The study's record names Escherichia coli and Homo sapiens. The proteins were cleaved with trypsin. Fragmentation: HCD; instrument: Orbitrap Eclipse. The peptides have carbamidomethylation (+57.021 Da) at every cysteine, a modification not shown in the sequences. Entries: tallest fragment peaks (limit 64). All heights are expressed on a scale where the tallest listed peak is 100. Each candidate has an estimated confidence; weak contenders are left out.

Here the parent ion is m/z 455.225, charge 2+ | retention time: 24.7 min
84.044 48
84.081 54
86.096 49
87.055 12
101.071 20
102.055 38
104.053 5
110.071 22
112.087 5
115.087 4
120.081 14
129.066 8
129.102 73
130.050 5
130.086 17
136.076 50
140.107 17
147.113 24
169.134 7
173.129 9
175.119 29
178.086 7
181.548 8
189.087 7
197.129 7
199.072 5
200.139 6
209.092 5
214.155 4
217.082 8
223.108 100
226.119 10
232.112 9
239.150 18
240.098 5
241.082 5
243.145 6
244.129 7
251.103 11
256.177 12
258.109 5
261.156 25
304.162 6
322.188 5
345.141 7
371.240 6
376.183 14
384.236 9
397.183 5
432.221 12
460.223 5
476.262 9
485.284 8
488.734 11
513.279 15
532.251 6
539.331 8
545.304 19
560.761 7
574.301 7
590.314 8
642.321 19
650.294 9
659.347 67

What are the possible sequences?
SYNLQER - near certain, 99%

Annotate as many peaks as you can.
y1 +R = 175.119, y2 +E = 304.162, y3 +Q = 432.221, y4 +L = 545.304, y5 +N = 659.347, b2 +SY = 251.103, y5-NH3 = 642.321, b4-H2O = 460.223, a2 = 223.108, E-H2O immonium = 84.044, L/I immonium = 86.096, N immonium = 87.055, Q immonium = 101.071, E immonium = 102.055, R-NH3 immonium = 112.087, Y immonium = 136.076

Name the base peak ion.
m/z 223.108 is identified as a2, representing the first 2 residues (SY), charge 1+, minus CO.